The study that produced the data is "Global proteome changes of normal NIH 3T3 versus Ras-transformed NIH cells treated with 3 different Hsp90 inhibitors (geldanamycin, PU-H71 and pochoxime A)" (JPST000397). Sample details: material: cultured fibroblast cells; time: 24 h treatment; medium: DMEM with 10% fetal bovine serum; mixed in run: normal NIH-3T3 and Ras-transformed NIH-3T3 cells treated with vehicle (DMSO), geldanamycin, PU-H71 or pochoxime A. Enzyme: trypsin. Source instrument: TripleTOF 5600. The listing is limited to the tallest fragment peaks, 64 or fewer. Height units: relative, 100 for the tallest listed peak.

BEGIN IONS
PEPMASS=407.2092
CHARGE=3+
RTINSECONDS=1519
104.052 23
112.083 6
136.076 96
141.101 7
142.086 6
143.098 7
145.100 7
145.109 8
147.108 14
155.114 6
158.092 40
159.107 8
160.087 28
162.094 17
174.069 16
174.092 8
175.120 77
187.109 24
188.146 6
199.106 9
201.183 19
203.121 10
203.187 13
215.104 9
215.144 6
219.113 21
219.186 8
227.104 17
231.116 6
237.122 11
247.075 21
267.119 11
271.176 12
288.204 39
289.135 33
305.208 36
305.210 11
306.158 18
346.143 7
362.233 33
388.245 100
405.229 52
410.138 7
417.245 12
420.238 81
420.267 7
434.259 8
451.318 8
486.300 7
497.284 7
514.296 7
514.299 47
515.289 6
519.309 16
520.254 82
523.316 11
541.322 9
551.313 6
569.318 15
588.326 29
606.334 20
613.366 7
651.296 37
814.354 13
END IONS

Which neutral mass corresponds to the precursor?
1218.606 Da, i.e. (m/z − 1.00728) × 3.

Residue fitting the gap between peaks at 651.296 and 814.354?
The separation is 163.058, consistent with tyrosine (Y) at residue mass 163.063.

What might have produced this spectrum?
(+304.21)-TYMDVMR
How sure: 99%

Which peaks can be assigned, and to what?
immonium M	104.052
immonium Y	136.076
y1-NH3+	158.092
y4+++	174.092
y1+	175.120
y3++	203.121
y2-NH3+	289.135
whole tag	305.210
y2+	306.158
internal MDV	346.143
y3+	405.229
internal YMD	410.138
y4+	520.254
a2+	541.322
b2-H2O+	551.313
b2+	569.318
y5+	651.296
y6+	814.354